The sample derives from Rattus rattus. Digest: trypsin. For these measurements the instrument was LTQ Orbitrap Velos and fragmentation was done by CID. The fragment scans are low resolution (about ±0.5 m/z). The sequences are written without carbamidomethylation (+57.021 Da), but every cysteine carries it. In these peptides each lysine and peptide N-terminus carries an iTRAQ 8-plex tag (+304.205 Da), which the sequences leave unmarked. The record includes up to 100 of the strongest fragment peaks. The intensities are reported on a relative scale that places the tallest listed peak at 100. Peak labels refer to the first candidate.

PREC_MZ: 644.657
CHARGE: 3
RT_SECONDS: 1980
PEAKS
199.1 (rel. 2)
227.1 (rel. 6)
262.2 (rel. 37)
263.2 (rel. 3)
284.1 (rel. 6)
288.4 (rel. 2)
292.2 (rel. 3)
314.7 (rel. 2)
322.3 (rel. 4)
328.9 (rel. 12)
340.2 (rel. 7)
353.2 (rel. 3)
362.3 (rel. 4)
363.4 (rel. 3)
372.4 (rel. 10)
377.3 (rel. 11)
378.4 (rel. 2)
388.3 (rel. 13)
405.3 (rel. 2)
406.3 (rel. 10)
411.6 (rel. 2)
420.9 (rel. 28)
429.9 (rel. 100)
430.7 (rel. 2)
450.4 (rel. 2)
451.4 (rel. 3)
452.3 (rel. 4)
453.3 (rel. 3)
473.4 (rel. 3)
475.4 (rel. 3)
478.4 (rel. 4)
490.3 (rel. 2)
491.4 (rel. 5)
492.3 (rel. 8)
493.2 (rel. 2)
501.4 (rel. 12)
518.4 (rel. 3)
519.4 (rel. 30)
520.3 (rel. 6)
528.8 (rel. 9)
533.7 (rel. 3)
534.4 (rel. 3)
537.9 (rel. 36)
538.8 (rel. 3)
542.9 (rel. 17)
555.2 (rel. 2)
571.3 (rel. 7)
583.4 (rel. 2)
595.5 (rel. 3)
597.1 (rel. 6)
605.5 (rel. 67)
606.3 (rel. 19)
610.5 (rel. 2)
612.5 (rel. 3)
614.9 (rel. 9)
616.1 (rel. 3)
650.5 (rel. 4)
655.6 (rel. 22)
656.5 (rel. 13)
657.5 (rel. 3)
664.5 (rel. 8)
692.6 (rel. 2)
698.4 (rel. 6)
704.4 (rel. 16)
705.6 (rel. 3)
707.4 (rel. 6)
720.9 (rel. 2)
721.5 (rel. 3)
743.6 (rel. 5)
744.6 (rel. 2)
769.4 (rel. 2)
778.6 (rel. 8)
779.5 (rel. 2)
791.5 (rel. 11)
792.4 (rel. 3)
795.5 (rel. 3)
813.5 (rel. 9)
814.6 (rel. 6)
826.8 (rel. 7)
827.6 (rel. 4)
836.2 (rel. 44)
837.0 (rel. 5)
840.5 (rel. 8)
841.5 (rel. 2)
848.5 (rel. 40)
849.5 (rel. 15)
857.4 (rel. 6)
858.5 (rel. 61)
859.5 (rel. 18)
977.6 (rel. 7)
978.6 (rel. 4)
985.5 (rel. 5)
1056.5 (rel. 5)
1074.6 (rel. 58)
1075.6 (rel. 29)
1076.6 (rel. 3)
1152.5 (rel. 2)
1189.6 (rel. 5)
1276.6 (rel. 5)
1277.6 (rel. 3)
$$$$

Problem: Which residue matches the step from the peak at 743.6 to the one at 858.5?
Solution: They sit 114.9 apart, and that matches aspartate (D) (residue mass 115.0).

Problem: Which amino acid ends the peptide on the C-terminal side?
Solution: That is arginine (R).

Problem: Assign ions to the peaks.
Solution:
429.9	b5++
605.5	y5
858.5	b5
1074.6	y10
836.2	b13++
848.5	y8
262.2	y2
537.9	y10++
519.4	b2
1075.6	y10 iso1
655.6	b10-H2O++
859.5	b5 iso1
542.9	b7++
704.4	y6
849.5	y8 iso1
501.4	b2-H2O
328.9	b3++
377.3	y3
791.5	y7
406.3	b1
372.4	b4++
528.8	y10-H2O++
614.9	b9++
840.5	b5-H2O
664.5	b10++
492.3	y4
977.6	y9
571.3	b8++
520.3	b2 iso1
707.4	y13++
1276.6	y12
743.6	b4
491.4	a2
1189.6	y11
978.6	y9 iso1
1277.6	y12 iso1
792.4	y7 iso1
705.6	y6 iso1
493.2	y4 iso1
841.5	b5-H2O iso1
744.6	b4 iso1

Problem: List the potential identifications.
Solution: TLHSDPEGSVIDDSR
P(correct): 99%

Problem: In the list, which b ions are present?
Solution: b1, b2, b3, b4, b5, b7, b8, b9, b10 and b13.

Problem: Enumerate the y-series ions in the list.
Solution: y2, y3, y4, y5, y6, y7, y8, y9, y10, y11, y12 and y13.

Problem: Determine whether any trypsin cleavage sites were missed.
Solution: The peptide contains none.